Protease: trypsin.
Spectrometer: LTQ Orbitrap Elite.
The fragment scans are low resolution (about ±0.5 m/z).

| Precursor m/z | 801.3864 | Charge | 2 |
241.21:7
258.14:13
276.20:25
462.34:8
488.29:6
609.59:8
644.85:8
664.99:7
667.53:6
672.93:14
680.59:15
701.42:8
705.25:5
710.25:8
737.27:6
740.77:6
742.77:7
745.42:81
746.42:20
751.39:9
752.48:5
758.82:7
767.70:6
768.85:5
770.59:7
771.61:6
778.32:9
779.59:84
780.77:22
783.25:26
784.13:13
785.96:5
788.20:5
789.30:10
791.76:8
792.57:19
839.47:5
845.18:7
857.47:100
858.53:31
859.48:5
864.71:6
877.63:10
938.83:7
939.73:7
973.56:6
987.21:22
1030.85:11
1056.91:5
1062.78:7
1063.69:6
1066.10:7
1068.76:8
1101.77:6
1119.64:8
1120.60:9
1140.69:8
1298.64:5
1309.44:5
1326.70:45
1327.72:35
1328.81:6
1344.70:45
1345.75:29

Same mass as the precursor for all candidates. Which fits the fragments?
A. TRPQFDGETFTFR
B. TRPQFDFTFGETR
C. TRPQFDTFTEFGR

Answer: B

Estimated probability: 99%
Fragment assignments:
- 857.47: y7
- 745.42: b6
- 1344.70: y11
- 1326.70: b11
- 1327.72: b11+i
- 858.53: y7+i
- 1345.75: y11+i
- 276.20: y2
- 746.42: b6+i
- 792.57: parent-H2O²⁺
- 672.93: y11²⁺
- 258.14: b2
- 1140.69: b9
- 462.34: y4
- 710.25: y6
- 1119.64: y9
- 241.21: b2-NH3
- 839.47: y7-H2O
- 1298.64: a11